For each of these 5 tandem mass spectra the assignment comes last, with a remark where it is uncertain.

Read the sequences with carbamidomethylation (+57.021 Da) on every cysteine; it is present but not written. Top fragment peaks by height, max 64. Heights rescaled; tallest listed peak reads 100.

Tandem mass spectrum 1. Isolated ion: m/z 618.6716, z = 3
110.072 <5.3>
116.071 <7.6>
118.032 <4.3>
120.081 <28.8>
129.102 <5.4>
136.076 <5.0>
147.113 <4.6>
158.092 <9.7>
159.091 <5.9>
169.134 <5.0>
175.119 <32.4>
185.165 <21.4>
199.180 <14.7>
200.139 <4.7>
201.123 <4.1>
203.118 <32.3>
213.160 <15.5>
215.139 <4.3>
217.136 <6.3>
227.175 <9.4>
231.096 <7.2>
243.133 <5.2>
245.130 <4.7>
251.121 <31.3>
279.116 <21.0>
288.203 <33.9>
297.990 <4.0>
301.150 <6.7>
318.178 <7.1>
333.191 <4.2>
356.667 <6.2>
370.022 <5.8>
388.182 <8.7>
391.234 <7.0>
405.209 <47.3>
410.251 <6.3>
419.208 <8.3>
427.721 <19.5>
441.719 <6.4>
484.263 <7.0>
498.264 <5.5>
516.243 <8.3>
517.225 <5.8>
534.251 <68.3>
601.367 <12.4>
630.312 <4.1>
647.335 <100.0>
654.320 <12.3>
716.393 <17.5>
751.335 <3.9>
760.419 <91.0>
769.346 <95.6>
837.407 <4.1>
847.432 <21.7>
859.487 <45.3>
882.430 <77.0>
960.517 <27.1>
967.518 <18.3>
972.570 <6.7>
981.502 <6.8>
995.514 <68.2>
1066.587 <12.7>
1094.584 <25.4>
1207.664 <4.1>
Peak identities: y(1) at 175.12; y(2) at 318.18; y(3) at 405.21; y(4) at 534.25; y(5) at 647.34; y(6) at 760.42; y(7) at 859.49; y(8) at 972.57; b(4) at 410.25; b(6) at 654.32; b(7) at 769.35; b(8) at 882.43; b(8)^2+ at 441.72; b(9) at 995.51; b(9)^2+ at 498.26; b(10) at 1094.58; b(11) at 1207.66; y(1)-NH3 at 158.09; y(2)-NH3 at 301.15; y(3)-NH3 at 388.18; y(4)-H2O at 516.24; y(4)-NH3 at 517.23; y(5)-NH3 at 630.31; b(7)-H2O at 751.34; b(13)-H2O^2+ at 716.39; a(9) at 967.52; a(10) at 1066.59; internal LV-CO at 185.17; internal IL-CO at 199.18; internal LV at 213.16; internal LE-CO at 215.14; internal IL at 227.18; internal SE(me) at 231.10; internal LE at 243.13
Match: GPVREDDILVLLESE(me)R
Confidence: 90%
Formula: C80H136N22O28; Matched intensity: 72%; Protein's organism: Neurospora crassa; Neutral mass: 1852.993 Da

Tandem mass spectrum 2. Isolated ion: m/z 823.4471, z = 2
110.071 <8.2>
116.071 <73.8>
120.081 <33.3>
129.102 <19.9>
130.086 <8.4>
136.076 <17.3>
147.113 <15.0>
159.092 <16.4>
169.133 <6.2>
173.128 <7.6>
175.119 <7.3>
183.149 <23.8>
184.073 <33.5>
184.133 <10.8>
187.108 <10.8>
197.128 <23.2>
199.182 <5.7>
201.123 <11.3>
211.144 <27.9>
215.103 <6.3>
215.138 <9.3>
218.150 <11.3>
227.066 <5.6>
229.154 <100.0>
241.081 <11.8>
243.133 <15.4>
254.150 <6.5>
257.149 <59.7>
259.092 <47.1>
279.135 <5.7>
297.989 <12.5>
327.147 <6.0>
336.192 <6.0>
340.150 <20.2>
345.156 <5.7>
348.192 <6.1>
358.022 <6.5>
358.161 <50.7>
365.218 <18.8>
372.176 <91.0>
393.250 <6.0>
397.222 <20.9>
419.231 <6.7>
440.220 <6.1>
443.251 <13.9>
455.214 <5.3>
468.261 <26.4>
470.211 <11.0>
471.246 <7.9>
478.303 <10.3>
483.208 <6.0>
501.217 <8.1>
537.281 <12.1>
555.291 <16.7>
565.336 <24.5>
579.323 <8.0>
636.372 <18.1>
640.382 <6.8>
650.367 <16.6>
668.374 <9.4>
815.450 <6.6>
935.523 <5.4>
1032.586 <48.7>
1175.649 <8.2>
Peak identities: y(1) at 147.11; y(2) at 218.15; y(3) at 365.22; y(4) at 478.30; y(5) at 565.34; y(6) at 636.37; y(9) at 1032.59; y(10) at 1175.65; b(2) at 257.15; b(3) at 372.18; b(4) at 471.25; y(1)-H2O at 129.10; y(1)-NH3 at 130.09; y(2)-NH3 at 201.12; y(3)-NH3 at 348.19; y(10)-H2O^2+ at 579.32; a(2) at 229.15; a(4) at 443.25; internal PI-CO at 183.15; internal DV-CO at 187.11; internal PI at 211.14; internal DV at 215.10; internal VE(me)-CO at 215.14; internal E(me)D-H2O at 241.08; internal VE(me) at 243.13; internal E(me)D at 259.09; internal WAS-H2O at 327.15; internal E(me)DV-H2O at 340.15; internal WAS at 345.16; internal E(me)DV at 358.16; internal PIW at 397.22; internal ASLF at 419.23; internal DVE(me)P at 455.21; internal PIWA at 468.26; internal E(me)DVE(me) at 501.22; internal PIWAS at 555.29; internal PIWASL at 668.37; imm. F at 120.08; imm. W at 159.09
Match: IE(me)DVE(me)PIWASLFAK
Confidence: 70%
Lower-ranked matches: IED(me)VE(me)PIWASLFAK [15%]
Protein's organism: Neurospora crassa; Neutral mass: 1644.880 Da

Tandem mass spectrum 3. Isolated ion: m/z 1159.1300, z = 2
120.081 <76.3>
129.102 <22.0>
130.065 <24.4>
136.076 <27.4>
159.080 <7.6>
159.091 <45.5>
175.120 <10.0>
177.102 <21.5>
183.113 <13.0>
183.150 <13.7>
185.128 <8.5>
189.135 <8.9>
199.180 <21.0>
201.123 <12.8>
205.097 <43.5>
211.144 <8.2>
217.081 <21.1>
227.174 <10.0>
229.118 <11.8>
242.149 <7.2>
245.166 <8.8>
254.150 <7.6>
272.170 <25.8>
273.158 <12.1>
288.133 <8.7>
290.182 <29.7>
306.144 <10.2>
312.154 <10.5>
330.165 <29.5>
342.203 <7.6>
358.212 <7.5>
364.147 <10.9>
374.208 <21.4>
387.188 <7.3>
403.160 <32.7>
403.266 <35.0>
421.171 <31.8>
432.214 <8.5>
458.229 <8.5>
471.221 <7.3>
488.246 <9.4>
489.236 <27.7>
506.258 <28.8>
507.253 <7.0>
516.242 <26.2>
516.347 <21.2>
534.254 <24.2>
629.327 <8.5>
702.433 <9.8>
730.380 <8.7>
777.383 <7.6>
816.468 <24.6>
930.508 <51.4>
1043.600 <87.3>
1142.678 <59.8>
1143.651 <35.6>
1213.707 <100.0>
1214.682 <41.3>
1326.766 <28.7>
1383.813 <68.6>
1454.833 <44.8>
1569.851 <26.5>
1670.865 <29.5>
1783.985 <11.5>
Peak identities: y(1) at 189.14; y(2) at 290.18; y(3) at 403.27; y(4) at 516.35; y(5) at 702.43; y(6) at 816.47; y(7) at 930.51; y(8) at 1043.60; y(9) at 1142.68; y(10) at 1213.71; y(11) at 1326.77; y(12) at 1383.81; y(13) at 1454.83; y(14) at 1569.85; y(16) at 1783.99; b(2) at 205.10; b(3) at 306.14; b(4) at 421.17; b(5) at 534.25; y(2)-H2O at 272.17; y(2)-NH3 at 273.16; b(3)-H2O at 288.13; b(4)-H2O at 403.16; b(5)-H2O at 516.24; b(6)-H2O at 629.33; b(7)-H2O at 730.38; a(2) at 177.10; a(5) at 506.26; internal LA at 185.13; internal LL-CO at 199.18; internal DL-CO at 201.12; internal TD at 217.08; internal LL at 227.17; internal DL at 229.12; internal AGL at 242.15; internal TDL-H2O at 312.15; internal TDL at 330.17; internal DLL at 342.20; internal FTD at 364.15; imm. F at 120.08; imm. W at 159.09
Match: GFTDLLTDAGLAVLNNWLLTR(me)
Confidence: 90%
Formula: C106H169N27O31; Matched intensity: 76%; Protein's organism: Neurospora crassa; Neutral mass: 2316.245 Da

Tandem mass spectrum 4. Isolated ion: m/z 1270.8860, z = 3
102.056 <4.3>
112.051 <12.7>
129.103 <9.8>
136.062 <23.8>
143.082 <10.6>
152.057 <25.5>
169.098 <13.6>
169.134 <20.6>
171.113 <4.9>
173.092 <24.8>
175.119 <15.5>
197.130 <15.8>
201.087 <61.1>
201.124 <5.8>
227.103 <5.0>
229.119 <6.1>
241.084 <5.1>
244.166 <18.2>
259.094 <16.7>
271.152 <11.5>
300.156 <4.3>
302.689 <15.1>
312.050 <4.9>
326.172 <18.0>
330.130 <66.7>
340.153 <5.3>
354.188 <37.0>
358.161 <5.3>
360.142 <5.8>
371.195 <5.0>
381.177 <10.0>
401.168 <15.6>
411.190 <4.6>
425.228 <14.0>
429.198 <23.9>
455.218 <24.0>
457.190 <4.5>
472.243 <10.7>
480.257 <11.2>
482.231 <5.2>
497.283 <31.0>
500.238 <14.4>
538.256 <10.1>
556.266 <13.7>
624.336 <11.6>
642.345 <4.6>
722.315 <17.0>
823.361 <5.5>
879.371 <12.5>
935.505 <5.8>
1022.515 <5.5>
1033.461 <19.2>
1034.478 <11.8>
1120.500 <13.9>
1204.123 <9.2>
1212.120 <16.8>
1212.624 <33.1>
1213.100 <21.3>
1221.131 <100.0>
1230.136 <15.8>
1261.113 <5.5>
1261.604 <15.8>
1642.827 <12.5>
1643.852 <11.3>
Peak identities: y(2) at 244.17; y(6) at 722.32; y(7) at 823.36; y(10) at 1120.50; b(2) at 201.09; b(3) at 330.13; b(4) at 429.20; b(5) at 500.24; y(1)-H2O at 129.10; y(6)-H3PO4 at 624.34; y(10)-H3PO4 at 1022.52; b(4)-H2O at 411.19; b(5)-H2O at 482.23; a(2) at 173.09; a(5) at 472.24; internal EVA at 300.16; internal PVE at 326.17; internal EEV-H2O at 340.15; internal EEV at 358.16; internal EET at 360.14; internal TPAT at 371.20; internal PVEE at 455.22; internal EETP at 457.19; internal PVEET at 556.27; imm. E at 102.06
Match: AEEVAPVEETPATEEPAAKEEATET(ph)PAETPAET(ph)PK isolated at M+1
Confidence: 30%
Lower-ranked matches: AEEVAPVEET(ph)PATEEPAAKEEATETPAETPAET(ph)PK isolated at M+1 [10%]; AEEVAPVEETPATEEPAAKEEAT(ph)ETPAETPAET(ph)PK isolated at M+1 [10%]; AEEVAPVEETPATEEPAAKEEATET(ph)PAET(ph)PAETPK isolated at M+1 [5%]
Neutral mass: 3809.636 Da (M+1 peak)

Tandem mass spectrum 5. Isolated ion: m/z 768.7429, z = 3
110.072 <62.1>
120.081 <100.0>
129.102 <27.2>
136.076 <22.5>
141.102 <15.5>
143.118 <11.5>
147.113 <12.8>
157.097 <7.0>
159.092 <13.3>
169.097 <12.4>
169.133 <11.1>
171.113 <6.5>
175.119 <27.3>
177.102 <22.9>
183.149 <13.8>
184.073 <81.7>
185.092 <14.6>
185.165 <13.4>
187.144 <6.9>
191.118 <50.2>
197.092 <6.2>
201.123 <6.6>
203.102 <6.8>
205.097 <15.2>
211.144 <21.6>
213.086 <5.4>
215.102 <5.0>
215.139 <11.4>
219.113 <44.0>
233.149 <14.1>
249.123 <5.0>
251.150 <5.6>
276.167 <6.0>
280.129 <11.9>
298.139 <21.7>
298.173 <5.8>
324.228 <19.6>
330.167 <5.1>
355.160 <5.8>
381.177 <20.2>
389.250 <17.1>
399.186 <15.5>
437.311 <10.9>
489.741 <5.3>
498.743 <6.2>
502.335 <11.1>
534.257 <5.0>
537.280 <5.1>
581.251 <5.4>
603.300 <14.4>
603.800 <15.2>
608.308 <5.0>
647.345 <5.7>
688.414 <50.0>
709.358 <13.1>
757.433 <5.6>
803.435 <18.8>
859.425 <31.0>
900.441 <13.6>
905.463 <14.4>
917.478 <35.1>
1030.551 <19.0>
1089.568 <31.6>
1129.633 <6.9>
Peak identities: y(1) at 175.12; y(2) at 276.17; y(3) at 389.25; y(4) at 502.34; y(5) at 688.41; y(6) at 803.44; y(7) at 917.48; y(9) at 1129.63; b(2) at 205.10; b(5) at 534.26; b(6) at 647.35; a(2) at 177.10; internal TDL at 330.17; imm. F at 120.08; imm. W at 159.09
Match: GFTDLLTDAGLAVLNN(deam)WLLTR
Confidence: 98%
Formula: C105H166N26O32; Matched intensity: 30%; Protein's organism: Neurospora crassa; Neutral mass: 2303.207 Da

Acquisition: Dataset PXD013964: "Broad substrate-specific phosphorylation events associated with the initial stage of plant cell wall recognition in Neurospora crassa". Taxonomy: Neurospora crassa. For digestion, trypsin was used. Instrument = Q Exactive.